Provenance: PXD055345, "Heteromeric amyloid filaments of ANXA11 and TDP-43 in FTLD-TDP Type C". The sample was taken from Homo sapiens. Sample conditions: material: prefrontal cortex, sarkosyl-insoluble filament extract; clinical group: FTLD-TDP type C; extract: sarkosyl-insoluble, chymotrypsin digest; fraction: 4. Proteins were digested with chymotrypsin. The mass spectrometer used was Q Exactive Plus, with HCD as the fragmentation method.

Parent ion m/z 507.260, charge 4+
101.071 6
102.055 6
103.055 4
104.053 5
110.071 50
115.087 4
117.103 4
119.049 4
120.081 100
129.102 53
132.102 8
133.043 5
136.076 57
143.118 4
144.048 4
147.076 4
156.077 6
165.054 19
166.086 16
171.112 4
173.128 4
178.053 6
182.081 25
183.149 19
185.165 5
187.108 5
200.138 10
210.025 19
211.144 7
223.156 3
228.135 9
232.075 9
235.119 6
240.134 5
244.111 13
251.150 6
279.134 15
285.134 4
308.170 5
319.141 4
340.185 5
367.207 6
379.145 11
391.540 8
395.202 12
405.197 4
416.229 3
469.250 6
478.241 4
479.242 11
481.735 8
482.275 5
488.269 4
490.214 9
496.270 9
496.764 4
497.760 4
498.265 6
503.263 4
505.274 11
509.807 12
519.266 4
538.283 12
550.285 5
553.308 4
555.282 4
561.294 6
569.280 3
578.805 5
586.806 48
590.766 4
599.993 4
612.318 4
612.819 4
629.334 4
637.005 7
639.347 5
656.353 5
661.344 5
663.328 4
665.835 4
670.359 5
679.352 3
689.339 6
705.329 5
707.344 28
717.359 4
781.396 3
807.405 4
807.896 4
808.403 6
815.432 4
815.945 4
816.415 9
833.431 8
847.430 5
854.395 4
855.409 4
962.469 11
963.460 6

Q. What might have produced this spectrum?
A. SGLHPTNFPIEKTREHY
Match probability: 99%
Could also be: none in contention

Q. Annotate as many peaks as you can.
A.
182.081 → y1
319.141 → y2
705.329 → y5
833.431 → y6
962.469 → y7
481.735 → y7++
538.283 → y8++
586.806 → y9++
391.540 → y9+++
717.359 → y11++
816.415 → y13++
395.202 → b4
707.344 → b7
661.344 → b12++
815.432 → y6-H2O
807.405 → y13-H2O++
807.896 → y13-NH3++
240.134 → b3-H2O
689.339 → b7-H2O
781.396 → b14-NH3++
367.207 → a4
679.352 → a7
143.118 → GL-CO internal
171.112 → GL internal
183.149 → PI-CO internal
211.144 → PI internal
223.156 → LH-CO internal
235.119 → HP internal
251.150 → LH internal
308.170 → GLH internal
340.185 → PIE internal
670.359 → PTNFPI internal
102.055 → imm E
110.071 → imm H
120.081 → imm F
136.076 → imm Y
808.403 → y13-NH3++ iso1